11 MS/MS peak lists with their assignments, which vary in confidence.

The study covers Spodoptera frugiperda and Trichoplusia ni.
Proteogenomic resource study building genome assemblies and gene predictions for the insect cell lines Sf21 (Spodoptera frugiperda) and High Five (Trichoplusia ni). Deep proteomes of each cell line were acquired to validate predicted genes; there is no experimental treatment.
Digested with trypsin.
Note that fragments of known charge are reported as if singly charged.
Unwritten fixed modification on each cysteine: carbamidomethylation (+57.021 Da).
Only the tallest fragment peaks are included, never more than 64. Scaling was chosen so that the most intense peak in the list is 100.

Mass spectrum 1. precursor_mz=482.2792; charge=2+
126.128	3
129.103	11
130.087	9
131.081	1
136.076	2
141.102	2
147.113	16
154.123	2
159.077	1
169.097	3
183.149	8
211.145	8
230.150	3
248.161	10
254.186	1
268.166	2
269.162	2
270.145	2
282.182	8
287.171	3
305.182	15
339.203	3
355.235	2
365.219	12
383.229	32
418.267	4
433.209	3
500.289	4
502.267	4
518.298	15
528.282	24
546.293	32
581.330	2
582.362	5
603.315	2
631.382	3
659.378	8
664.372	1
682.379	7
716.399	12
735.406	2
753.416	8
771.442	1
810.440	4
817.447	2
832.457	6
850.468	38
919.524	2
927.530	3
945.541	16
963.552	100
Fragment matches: nothing assigned
Top hit: no reliable match
Measured neutral mass: 962.544 Da

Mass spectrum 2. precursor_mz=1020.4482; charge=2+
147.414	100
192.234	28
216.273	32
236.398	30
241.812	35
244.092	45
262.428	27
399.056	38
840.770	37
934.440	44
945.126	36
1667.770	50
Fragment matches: 244.092: b2+ | 934.440: y7+ | 1667.770: y14+
Top hit: NEEPSGDYLTTFDYFNK
Assignment confidence: 60%
Measured neutral mass: 2038.882 Da

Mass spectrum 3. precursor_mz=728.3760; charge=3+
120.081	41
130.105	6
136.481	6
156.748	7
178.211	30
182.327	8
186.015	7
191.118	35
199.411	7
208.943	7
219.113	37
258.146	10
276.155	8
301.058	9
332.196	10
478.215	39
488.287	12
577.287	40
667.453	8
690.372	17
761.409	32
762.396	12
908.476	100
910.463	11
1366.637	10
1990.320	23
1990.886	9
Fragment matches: nothing assigned
Top hit: not identified
Measured neutral mass: 2182.106 Da

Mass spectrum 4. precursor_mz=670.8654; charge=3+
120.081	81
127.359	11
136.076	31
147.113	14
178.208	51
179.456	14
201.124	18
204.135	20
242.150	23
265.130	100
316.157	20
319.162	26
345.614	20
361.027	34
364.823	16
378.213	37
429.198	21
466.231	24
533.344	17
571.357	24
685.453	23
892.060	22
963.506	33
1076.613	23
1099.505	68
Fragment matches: nothing assigned
Top hit: no reliable match
Measured neutral mass: 2009.574 Da

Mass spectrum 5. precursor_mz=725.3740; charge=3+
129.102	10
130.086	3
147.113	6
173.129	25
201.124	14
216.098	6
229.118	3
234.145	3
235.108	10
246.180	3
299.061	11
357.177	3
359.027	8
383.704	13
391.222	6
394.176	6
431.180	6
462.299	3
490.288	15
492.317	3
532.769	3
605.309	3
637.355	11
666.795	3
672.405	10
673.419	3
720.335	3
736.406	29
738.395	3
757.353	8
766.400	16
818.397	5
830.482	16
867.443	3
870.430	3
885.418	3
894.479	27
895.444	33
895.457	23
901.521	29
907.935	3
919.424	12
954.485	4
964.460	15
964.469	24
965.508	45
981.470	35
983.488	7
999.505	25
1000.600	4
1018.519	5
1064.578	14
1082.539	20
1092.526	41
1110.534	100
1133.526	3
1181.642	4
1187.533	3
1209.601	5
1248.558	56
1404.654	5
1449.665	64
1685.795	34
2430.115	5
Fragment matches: nothing assigned
Top hit: none found
Measured neutral mass: 2173.100 Da

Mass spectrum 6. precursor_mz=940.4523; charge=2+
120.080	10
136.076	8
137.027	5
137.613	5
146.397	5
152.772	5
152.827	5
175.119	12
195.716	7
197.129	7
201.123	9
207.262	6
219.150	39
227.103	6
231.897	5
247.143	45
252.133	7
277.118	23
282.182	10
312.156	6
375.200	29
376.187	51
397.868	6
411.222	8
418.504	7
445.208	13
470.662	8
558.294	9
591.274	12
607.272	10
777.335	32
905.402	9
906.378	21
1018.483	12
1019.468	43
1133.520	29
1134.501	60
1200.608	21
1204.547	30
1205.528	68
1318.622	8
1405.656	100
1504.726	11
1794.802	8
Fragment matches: 120.080: imm. F | 175.119: y1+ | 219.150: a2+ | 247.143: b2+ | 375.200: y3+ | 376.187: b3+ | 591.274: y5+ | 777.335: y7+ | 905.402: y8+ | 1018.483: y9+ | 1133.520: y10+ | 1204.547: y11+ | 1504.726: b14+
Top hit: VFEVSLADLQADTDAER via the M+1 peak
Assignment confidence: 90%
Modifications: none; Measured neutral mass: 1878.890 Da (M+1 peak)

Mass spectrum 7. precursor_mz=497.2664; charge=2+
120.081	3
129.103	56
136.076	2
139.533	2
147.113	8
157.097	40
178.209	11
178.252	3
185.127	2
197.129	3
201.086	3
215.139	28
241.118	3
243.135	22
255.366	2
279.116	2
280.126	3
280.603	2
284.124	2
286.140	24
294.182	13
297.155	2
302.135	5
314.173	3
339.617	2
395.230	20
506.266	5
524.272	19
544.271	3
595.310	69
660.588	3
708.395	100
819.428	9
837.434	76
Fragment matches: 129.103: a2+ | 136.076: imm. Y | 147.113: y1+ | 157.097: b2+ | 215.139: int. EL-CO | 243.135: int. EL | 286.140: b3+ | 595.310: y5+ | 708.395: y6+ | 819.428: y7-H2O+ | 837.434: y7+
Top hit: GVELGYIDK
Assignment confidence: 80%
Measured neutral mass: 992.518 Da

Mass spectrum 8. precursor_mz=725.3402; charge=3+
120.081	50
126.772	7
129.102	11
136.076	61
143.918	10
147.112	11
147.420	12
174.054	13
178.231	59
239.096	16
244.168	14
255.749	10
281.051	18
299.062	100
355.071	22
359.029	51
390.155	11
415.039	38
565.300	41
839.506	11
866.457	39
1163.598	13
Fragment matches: nothing assigned
Top hit: unidentified
Measured neutral mass: 2172.999 Da

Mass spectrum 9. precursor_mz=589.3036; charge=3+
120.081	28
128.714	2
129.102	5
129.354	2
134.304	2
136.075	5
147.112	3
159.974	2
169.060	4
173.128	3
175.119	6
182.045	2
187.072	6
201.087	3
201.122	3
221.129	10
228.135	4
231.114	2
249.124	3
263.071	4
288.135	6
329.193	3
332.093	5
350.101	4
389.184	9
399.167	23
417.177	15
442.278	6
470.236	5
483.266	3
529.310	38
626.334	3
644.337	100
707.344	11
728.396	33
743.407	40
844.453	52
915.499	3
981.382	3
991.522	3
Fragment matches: nothing assigned
Top hit: unassigned
Measured neutral mass: 1764.889 Da

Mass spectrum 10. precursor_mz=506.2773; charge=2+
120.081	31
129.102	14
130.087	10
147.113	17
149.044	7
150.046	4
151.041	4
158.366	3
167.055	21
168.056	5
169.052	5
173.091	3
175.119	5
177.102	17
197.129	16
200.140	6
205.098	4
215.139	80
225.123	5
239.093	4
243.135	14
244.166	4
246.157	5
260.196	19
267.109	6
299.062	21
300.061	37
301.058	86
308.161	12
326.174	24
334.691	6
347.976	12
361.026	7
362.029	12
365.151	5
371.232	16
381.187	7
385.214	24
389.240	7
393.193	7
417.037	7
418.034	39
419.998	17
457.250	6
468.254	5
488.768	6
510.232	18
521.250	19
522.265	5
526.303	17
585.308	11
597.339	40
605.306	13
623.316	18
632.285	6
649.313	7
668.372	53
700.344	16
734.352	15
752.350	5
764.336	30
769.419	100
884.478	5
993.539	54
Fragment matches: 129.102: y1-H2O+ | 130.087: y1-NH3+ | 147.113: y1+ | 173.091: int. TA | 215.139: a2+ | 225.123: b2-H2O+ | 243.135: b2+ | 260.196: y2+ | 267.109: int. HE | 326.174: b3-H2O+ | 334.691: y6++ | 371.232: y3-H2O+ | 381.187: int. TAAH | 385.214: y7++ | 389.240: y3+ | 468.254: b5-H2O+ | 526.303: y4+ | 597.339: y5+ | 605.306: b6-H2O+ | 623.316: b6+ | 668.372: y6+ | 734.352: b7-H2O+ | 752.350: b7+ | 769.419: y7+
Top hit: ELTAAHELK
Assignment confidence: 99%
Modifications: none; Species: Trichoplusia ni; Measured neutral mass: 1010.540 Da

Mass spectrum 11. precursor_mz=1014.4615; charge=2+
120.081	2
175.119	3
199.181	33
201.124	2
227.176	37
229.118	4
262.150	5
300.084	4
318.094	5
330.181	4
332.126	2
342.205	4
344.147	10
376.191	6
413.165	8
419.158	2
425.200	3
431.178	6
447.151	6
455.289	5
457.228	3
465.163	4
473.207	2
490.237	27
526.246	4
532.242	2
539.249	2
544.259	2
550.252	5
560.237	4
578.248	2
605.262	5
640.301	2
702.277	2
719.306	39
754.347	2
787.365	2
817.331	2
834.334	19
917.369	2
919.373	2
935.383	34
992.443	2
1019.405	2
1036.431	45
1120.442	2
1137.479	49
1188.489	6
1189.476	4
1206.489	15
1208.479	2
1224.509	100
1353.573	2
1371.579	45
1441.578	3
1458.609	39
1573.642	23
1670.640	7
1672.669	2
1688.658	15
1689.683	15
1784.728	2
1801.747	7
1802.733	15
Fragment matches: nothing assigned
Top hit: none found
Measured neutral mass: 2026.908 Da